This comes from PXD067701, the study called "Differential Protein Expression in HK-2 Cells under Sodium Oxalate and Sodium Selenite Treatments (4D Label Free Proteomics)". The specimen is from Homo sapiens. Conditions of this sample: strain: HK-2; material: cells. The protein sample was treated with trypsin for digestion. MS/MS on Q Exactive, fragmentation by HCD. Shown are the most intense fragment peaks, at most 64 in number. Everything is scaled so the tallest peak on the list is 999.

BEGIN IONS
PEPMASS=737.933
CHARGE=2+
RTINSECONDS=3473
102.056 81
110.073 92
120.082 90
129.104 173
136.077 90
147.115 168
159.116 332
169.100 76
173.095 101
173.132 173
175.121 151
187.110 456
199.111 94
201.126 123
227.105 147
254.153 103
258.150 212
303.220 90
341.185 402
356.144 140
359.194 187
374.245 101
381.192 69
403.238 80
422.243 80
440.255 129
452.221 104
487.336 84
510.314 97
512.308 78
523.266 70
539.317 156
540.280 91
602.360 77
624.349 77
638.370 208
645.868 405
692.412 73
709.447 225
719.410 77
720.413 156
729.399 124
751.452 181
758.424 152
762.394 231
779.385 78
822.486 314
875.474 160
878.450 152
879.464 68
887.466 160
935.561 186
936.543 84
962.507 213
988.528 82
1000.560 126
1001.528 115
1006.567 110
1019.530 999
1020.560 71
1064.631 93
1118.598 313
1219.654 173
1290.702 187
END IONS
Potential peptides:
1. IAPEELALVHNLR - 0.99
Mods: none
Monoisotopic mass: 1473.8304 Da
Matched intensity: 23%
Bond coverage: 8 of 12
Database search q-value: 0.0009
Source protein: Small ribosomal subunit protein mS29 (DAP3, P51398)
Location: 282-294
Protein's organism: Homo sapiens
Neutral mass: 1473.851 Da
Residues whose order the peaks leave open: I1-A2, P3-E4, H10-L12
What each peak is:
immonium E 102.056
immonium H 110.073
y1 175.121
int. PEE 356.144
y7-NH3²⁺ 403.238
y5 638.370
y11²⁺ 645.868
precursor-NH3²⁺ 729.399
y6 751.452
y7 822.486
y8 935.561
b9 936.543
y9 1064.631
y11 1290.702